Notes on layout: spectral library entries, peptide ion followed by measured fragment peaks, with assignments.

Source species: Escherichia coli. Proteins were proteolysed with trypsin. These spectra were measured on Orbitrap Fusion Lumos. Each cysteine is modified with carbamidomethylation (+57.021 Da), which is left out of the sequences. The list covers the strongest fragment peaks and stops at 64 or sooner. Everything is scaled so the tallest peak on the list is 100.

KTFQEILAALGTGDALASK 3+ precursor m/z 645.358
(157.133, 7.8) int(LA-CO),
(166.122, 8.4),
(171.113, 4.9) int(LG),
(175.119, 4.5),
(178.285, 24.0),
(183.149, 4.8),
(185.128, 5.9) int(LA),
(199.180, 3.7),
(200.139, 3.9),
(211.144, 4.5),
(234.145, 16.4) y2,
(234.149, 2.3),
(278.114, 3.5),
(303.170, 6.4),
(305.182, 21.6) y3,
(315.130, 4.6),
(331.125, 5.1) int(GTGD),
(360.208, 9.8),
(371.192, 3.3) int(QEI),
(374.205, 5.6) b6++,
(401.208, 12.5) y9-H2O++,
(418.266, 8.9) y4,
(430.747, 11.4) b7++,
(436.146, 4.9),
(457.751, 15.2) b8-NH3++,
(458.224, 4.4),
(466.266, 12.7) b8++,
(489.303, 13.4) y5,
(497.235, 6.9),
(506.225, 5.1) int(TFQE),
(568.272, 9.9),
(604.330, 10.0) y6,
(617.332, 4.0),
(631.345, 4.6),
(634.319, 20.8) b5,
(655.304, 5.5),
(661.351, 32.5) y7,
(662.392, 7.1),
(712.435, 6.9),
(718.934, 4.9),
(747.403, 46.7) b6,
(759.478, 4.2),
(762.399, 25.3) y8,
(775.477, 4.9),
(783.399, 4.1),
(783.472, 8.5),
(801.409, 42.3) y9-H2O,
(818.440, 5.4),
(819.421, 100.0) y9,
(860.489, 32.1) b7,
(889.476, 7.9),
(914.494, 16.4) b8-NH3,
(931.525, 47.4) b8,
(933.510, 6.7),
(974.568, 5.1) a9,
(984.551, 6.2) b9-H2O,
(985.532, 10.9) b9-NH3,
(1002.563, 75.3) b9,
(1028.588, 4.2),
(1074.578, 4.9) y12
Conf.: 99%